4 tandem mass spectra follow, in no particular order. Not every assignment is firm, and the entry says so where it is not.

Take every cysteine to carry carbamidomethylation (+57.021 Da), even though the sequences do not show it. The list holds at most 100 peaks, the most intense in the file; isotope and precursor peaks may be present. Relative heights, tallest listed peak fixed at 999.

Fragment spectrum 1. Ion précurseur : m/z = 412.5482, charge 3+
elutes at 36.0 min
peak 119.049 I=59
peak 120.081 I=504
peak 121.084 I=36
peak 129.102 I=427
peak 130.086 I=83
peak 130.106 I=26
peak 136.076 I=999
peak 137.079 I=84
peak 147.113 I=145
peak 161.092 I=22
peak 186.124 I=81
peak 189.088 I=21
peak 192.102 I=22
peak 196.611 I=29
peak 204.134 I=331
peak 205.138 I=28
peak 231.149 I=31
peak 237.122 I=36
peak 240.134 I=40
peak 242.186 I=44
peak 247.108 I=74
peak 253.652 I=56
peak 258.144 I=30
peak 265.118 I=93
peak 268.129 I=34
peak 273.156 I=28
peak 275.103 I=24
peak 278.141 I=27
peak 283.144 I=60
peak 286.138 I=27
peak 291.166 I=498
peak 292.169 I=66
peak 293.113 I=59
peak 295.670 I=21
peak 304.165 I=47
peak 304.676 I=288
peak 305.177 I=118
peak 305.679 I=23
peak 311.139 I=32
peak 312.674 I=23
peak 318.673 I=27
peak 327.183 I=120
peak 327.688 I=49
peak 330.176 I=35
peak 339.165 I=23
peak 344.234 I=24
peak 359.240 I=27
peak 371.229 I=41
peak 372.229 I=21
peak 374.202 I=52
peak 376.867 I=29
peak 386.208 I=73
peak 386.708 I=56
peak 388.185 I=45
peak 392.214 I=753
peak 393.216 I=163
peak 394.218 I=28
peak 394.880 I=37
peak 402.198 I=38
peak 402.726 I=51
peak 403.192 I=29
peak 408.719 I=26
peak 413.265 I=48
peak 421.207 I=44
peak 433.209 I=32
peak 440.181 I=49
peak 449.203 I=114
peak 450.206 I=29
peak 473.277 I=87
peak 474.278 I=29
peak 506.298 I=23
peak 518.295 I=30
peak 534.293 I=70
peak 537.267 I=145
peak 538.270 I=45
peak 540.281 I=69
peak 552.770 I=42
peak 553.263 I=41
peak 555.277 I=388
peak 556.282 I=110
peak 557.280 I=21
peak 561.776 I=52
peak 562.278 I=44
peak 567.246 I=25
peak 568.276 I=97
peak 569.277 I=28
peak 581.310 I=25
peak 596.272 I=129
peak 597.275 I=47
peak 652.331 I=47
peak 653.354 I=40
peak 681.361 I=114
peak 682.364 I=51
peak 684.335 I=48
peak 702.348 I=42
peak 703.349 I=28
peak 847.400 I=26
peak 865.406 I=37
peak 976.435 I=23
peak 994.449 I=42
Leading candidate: IKEYFYTSGK - 99%
Mods: none | Mass error: -0.5 ppm
Annotated peaks: imm. Y at 136.076, y4 at 392.214, imm. F at 120.081, y3 at 291.166, y1-H2O at 129.102, y5 at 555.277, y2 at 204.134, y4 13C at 393.216, y1 at 147.113, y5-H2O at 537.267, b5 at 681.361, y5 13C at 556.282, KEYF internal at 568.276, YT internal at 265.118, imm. Y 13C at 137.079, y1-NH3 at 130.086, y2-H2O at 186.124, YT-H2O internal at 247.108, b4 at 534.293, y3 13C at 292.169, YF-CO internal at 283.144, EY internal at 293.113, y4-H2O at 374.202, y9++ at 561.776, b5 13C at 682.364, EYF internal at 440.181, y6-H2O at 684.335, y5-H2O 13C at 538.270, KEY internal at 421.207, y9++ 13C at 562.278, b2 at 242.186, y9-H2O++ at 552.770, y6 at 702.348, y8 at 994.449, b3 at 371.229, y9-NH3++ at 553.263, KE-H2O internal at 240.134, y7 at 865.406, YT-CO internal at 237.122, imm. F 13C at 121.084, YF internal at 311.139, y7++ at 433.209, KE internal at 258.144, y4++ at 196.611, y4 13C2 at 394.218, y2 13C at 205.138, y3-H2O at 273.156, y6 13C at 703.349, KEYF internal 13C at 569.277, y5++ at 278.141, y1-H2O 13C at 130.106, y7-H2O at 847.400, EY-H2O internal at 275.103, y8-H2O at 976.435, a4 at 506.298, TS-CO internal at 161.092, y5 13C2 at 557.280, TS internal at 189.088, b3 13C at 372.229

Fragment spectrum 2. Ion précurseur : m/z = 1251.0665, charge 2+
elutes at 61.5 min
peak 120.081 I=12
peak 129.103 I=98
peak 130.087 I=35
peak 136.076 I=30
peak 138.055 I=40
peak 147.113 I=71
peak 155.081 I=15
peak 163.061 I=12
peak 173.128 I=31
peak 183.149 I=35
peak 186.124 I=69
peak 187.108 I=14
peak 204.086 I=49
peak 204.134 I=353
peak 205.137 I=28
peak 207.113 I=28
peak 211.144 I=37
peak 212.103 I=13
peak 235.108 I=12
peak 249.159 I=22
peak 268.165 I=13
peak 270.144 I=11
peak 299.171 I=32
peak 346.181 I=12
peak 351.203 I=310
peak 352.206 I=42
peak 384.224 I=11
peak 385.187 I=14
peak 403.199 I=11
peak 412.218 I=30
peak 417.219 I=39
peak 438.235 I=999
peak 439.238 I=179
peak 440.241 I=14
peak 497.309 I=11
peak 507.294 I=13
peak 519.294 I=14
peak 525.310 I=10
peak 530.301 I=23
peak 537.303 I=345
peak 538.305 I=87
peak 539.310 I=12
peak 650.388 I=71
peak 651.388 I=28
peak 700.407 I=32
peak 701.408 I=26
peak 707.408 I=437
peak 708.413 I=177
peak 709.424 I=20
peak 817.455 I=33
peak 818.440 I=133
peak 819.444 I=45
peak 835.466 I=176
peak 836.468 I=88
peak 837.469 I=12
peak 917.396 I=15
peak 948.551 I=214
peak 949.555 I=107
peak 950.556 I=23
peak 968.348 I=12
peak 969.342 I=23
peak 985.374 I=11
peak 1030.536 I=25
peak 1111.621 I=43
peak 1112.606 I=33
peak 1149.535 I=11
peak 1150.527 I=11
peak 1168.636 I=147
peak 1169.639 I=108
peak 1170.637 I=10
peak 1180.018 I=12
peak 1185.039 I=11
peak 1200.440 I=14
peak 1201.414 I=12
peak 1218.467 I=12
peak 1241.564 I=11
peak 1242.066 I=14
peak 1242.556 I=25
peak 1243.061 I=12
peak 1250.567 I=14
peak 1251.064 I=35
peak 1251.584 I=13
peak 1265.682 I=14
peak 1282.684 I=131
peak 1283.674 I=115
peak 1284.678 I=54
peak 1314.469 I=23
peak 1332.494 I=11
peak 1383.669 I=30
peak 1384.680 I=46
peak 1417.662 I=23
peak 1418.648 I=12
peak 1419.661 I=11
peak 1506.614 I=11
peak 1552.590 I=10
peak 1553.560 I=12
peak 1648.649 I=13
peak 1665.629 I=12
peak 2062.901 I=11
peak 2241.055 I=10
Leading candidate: SCN(+0.98)GDSGGPLICNGYLQGLVSFGK - 80%; SCNGDSGGPLICN(+0.98)GYLQGLVSFGK - 5%
Positional isomers that this scan does not fully resolve.
Annotated peaks (first sequence): y4 at 438.235, y7 at 707.408, y2 at 204.134, y5 at 537.303, y3 at 351.203, y9 at 948.551, y4 13C at 439.238, y7 13C at 708.413, y8 at 835.466, y11 at 1168.636, y8-NH3 at 818.440, y12 at 1282.684, y11 13C at 1169.639, y9 13C at 949.555, y1-H2O at 129.103, y8 13C at 836.468, y5 13C at 538.305, y1 at 147.113, y6 at 650.388, y2-H2O at 186.124, y8-NH3 13C at 819.444, y10 at 1111.621, y3 13C at 352.206, PL internal at 211.144, PL-CO internal at 183.149, y1-NH3 at 130.087, y8-H2O at 817.455, LQG internal at 299.171, imm. Y at 136.076, y6 13C at 651.388, y2 13C at 205.137, SF-CO internal at 207.113, prec-NH3++ at 1242.556, y9 13C2 at 950.556, GP internal at 155.081, y4 13C2 at 440.241, y5-H2O at 519.294, y2-NH3 at 187.108, GPL internal at 268.165, GGP internal at 212.103, y5 13C2 at 539.310, imm. F at 120.081, y8 13C2 at 837.469, SF internal at 235.108, prec-NH3++ 13C at 1243.061, y11 13C2 at 1170.637

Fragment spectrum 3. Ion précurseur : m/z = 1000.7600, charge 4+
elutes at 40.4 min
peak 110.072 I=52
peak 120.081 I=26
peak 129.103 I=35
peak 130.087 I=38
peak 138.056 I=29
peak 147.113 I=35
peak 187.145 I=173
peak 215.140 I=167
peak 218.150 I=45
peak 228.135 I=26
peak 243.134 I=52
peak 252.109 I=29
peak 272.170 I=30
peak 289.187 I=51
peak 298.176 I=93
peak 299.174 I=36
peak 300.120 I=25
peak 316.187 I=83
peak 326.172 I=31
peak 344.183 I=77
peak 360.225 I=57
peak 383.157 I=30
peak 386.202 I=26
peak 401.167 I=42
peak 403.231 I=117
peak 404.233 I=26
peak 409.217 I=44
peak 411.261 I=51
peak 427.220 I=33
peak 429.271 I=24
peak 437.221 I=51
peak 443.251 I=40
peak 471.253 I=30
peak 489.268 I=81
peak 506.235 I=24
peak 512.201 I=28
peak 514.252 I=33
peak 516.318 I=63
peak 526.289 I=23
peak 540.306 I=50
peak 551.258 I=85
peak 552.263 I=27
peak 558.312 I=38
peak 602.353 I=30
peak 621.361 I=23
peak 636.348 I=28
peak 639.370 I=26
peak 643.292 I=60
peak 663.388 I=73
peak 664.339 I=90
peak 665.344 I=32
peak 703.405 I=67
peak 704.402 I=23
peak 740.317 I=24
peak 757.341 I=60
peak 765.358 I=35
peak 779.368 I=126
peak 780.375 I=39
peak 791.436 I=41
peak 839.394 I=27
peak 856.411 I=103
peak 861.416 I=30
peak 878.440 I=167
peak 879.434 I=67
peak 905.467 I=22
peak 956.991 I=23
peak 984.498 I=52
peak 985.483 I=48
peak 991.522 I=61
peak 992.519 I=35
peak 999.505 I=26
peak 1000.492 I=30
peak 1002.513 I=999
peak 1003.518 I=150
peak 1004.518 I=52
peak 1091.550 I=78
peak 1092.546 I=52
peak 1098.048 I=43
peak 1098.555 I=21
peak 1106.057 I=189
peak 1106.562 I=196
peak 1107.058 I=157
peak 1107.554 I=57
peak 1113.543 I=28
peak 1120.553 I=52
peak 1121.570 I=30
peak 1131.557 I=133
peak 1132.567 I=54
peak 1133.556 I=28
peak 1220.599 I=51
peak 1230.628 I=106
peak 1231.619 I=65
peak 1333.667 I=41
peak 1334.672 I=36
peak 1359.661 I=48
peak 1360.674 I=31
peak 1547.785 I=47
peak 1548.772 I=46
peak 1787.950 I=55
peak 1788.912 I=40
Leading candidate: (+43.01)-VVSAGHCYKPHIQVRLGEHNIEVLEGNEQFINAAK - 90%
Mods: carbamylation on the N-terminus | Mass error: -1.6 ppm
Annotated peaks: y4 at 403.231, y10 at 1091.550, y6 at 663.388, y5 at 516.318, imm. H at 110.072, y10 13C at 1092.546, y11 at 1220.599, y3 at 289.187, y2 at 218.150, b19-NH3++ at 1098.048, y12 at 1333.667, y7 at 791.436, y16 at 1788.912, y1-NH3 at 130.087, y12 13C at 1334.672, y1 at 147.113, y1-H2O at 129.103, y4 13C at 404.233, imm. F at 120.081, y4-NH3 at 386.202, b19-NH3++ 13C at 1098.555

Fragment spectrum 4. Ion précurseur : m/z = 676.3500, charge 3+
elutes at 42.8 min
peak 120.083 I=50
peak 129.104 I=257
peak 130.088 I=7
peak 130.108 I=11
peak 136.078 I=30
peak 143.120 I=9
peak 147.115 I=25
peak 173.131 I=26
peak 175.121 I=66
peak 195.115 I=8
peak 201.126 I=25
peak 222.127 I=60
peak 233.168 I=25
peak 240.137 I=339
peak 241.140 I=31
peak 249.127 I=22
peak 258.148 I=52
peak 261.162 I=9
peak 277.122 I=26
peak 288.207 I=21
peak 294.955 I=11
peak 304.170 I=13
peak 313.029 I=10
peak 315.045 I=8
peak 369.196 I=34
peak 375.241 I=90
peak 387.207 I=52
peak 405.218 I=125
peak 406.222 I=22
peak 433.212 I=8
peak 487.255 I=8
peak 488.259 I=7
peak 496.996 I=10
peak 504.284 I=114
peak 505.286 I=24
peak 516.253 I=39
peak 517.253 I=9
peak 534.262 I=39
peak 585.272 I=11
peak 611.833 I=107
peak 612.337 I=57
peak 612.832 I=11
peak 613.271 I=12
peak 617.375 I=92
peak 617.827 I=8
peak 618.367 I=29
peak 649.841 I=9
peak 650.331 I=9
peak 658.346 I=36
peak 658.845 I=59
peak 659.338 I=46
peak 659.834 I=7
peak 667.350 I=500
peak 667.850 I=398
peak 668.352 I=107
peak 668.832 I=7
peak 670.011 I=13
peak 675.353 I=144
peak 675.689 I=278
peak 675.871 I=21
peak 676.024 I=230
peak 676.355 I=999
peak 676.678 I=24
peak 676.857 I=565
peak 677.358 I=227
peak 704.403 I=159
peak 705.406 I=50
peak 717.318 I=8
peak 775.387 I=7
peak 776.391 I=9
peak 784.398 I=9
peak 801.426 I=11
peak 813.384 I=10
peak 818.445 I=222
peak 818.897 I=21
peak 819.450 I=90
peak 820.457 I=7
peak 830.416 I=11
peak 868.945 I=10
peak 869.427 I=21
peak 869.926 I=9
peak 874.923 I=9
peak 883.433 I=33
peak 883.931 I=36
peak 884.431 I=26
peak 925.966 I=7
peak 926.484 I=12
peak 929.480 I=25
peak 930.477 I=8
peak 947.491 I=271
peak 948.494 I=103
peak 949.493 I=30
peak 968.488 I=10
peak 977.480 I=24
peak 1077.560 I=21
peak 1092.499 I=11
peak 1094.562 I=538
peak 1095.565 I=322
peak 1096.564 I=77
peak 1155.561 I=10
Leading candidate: ELYLREKFENSIESLR via the M+1 peak - 90%
Mods: none
Annotated peaks: y9 at 1094.562, y11-H2O++ at 667.350, y11-H2O++ 13C at 667.850, EK-H2O internal at 240.137, y9 13C at 1095.565, y8 at 947.491, y7 at 818.445, y6 at 704.403, EKF internal at 405.218, y4 at 504.284, y11-H2O++ 13C2 at 668.352, y10++ at 611.833, y8 13C at 948.494, y5 at 617.375, y3 at 375.241, y7 13C at 819.450, y9 13C2 at 1096.564, y1 at 175.121, y10++ 13C at 612.337, EKF-H2O internal at 387.207, EK internal at 258.148, imm. F at 120.083, y6 13C at 705.406, EKFE internal at 534.262, EK-H2O internal 13C at 241.140, y8 13C2 at 949.493, imm. Y at 136.078, SI-CO internal at 173.131, FE internal at 277.122, y8-H2O at 929.480, SI internal at 201.126, y4 13C at 505.286, EKF internal 13C at 406.222, FE-CO internal at 249.127, y2 at 288.207, b15++ at 926.484, y7-NH3 at 801.426, y8-H2O 13C at 930.477, y4-NH3 at 487.255, y7 13C2 at 820.457

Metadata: The sample was prepared from Homo sapiens. The technique used to fragment the peptides was HCD.